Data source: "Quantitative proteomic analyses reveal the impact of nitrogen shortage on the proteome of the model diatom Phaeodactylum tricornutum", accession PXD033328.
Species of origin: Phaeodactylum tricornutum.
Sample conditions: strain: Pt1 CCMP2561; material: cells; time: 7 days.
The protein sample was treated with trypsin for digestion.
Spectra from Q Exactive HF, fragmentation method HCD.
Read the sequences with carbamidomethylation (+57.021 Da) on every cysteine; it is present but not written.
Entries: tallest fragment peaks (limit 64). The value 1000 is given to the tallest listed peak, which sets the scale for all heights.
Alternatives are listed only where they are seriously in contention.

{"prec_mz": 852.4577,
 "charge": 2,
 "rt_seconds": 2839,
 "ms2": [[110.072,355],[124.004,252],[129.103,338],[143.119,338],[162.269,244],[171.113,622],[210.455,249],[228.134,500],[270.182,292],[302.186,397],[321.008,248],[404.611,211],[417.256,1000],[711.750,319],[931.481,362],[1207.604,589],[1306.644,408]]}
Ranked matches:
  AVVQVFEGTAGIDNRK	0.90
Calculated mass: 1702.9002 Da
Precursor error: +0.4 ppm
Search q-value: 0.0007
Observed mass: 1702.901 Da
Annotated peaks: y3 417.256, y11 1207.604, b2 171.113, b3 270.182, b9 931.481, y1-H2O 129.103, a2 143.119, int. VQ 228.134